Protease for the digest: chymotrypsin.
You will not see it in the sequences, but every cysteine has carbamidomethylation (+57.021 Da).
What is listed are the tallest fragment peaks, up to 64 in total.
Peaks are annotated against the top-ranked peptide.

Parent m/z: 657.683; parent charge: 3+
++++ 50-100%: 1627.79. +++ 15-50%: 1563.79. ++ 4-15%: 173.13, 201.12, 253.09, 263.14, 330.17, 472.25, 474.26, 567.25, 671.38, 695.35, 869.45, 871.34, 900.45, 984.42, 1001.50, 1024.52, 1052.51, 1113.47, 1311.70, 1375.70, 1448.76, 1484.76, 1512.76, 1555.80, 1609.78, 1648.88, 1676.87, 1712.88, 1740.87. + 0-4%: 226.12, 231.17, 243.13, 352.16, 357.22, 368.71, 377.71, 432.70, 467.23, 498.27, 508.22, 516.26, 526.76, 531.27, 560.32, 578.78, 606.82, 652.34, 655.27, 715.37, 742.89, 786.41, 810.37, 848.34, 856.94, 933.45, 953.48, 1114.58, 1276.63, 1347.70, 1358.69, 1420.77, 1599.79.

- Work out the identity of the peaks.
  231.17: y2 +VL, 201.12: b2 +SL, 357.22: b3 +R, 472.25: b4 +D, 671.38: b6 +AK, 933.45: b8 +M[Oxidation]D, 467.23: b8++, 531.27: b9++ +K, 1276.63: b11 +SQ, 1375.70: b12 +V, 1512.76: b13 +H, 1627.79: b14 +D, 1740.87: b15 +I, 869.45: b8-CH4SO, 1311.70: b12-CH4SO, 1448.76: b13-CH4SO, 1563.79: b14-CH4SO, 1609.78: b14-H2O, 1676.87: b15-CH4SO, 173.13: a2, 1347.70: a12, 1484.76: a13, 1599.79: a14, 1712.88: a15, 253.09: int. HD, 352.16: int. VHD

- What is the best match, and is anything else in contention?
    SLRDAKM[Oxidation]DKSQVHDIVL (prob. 99%)

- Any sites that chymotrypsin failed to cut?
  missed=1; after L2.